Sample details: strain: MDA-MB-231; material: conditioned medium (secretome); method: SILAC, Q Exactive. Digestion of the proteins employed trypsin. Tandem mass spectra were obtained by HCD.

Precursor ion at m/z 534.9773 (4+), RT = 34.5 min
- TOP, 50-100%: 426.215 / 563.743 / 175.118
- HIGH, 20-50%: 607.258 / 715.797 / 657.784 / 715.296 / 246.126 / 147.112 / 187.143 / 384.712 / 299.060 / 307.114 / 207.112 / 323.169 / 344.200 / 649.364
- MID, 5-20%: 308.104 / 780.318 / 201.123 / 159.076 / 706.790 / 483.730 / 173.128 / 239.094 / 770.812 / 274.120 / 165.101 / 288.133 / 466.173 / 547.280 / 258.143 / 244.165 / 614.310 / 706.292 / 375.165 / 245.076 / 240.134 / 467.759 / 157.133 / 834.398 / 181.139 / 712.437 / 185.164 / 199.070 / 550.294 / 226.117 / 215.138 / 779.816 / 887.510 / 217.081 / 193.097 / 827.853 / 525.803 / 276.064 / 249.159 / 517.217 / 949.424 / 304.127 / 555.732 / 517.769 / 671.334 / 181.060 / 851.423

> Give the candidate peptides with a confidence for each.
ASFC(+57.02)LEDTSC(+57.02)DYGYHRR
Probability correct: 99%
Lower-ranked matches: none

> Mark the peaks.
b2: 159.076
y1: 175.118
int(DT-H2O): 199.070
int(DT): 217.081
int(ED): 245.076
int(C(+57.02)L-CO): 246.126
int(C(+57.02)L): 274.120
int(C(+57.02)D): 276.064
b3-H2O: 288.133
int(FC(+57.02)): 308.104
y6++: 426.215
b4: 466.173
y7++: 483.730
y16++++: 517.217
y8++: 563.743
y9++: 607.258
y4-NH3: 614.310
y10++: 657.784
y5-NH3: 671.334
y11-H2O++: 706.292
y11-H2O++ iso1: 706.790
y11++: 715.296
y11++ iso1: 715.797
y12-H2O++: 770.812
y12++: 779.816
y13-NH3++: 827.853
y6-NH3: 834.398
y6: 851.423
y7-NH3: 949.424